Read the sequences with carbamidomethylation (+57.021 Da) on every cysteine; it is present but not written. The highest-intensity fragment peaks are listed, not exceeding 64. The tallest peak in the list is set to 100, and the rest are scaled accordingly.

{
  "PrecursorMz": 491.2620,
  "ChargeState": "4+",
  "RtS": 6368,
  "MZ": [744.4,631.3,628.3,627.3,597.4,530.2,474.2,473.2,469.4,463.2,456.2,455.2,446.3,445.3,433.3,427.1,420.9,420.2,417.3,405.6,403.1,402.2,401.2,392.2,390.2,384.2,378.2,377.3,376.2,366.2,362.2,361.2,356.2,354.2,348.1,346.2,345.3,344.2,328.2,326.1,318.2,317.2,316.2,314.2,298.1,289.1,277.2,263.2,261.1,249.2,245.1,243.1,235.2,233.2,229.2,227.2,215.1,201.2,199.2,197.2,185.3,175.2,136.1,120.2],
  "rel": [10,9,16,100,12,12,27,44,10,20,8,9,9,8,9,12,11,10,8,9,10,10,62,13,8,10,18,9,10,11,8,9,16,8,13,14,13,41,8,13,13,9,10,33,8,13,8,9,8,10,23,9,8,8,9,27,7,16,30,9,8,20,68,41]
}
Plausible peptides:
* IIELAGFLDSYIPEPER, 0.99
Modified residues: none | Explained intensity: 47% | Bonds covered: 9 of 16 | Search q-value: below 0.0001 | Precursor neutral mass: 1961.019 Da | Order not shown by the fragments: A5-G6, L8-I12, P15-E16
Annotation: 120.2 is imm(F); 136.1 is imm(Y); 175.2 is y1; 199.2 is a2; 201.2 is y3^2; 227.2 is b2; 314.2 is y5^2; 328.2 is a3; 356.2 is b3; 384.2 is y3-NH3; 401.2 is y3; 402.2 is y3 iso1; 469.4 is b4; 530.2 is y4; 597.4 is b6; 627.3 is y5; 628.3 is y5 iso1; 744.4 is b7

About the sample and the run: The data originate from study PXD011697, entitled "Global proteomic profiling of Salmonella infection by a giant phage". The sample was sourced from Salmonella phage SPN3US. Experimental condition: material: cells; medium: M9CA medium with glucose. The proteins had been digested by trypsin. MS/MS acquired on Orbitrap Fusion Lumos. Fragment masses are of low resolution, good to about 0.5 m/z.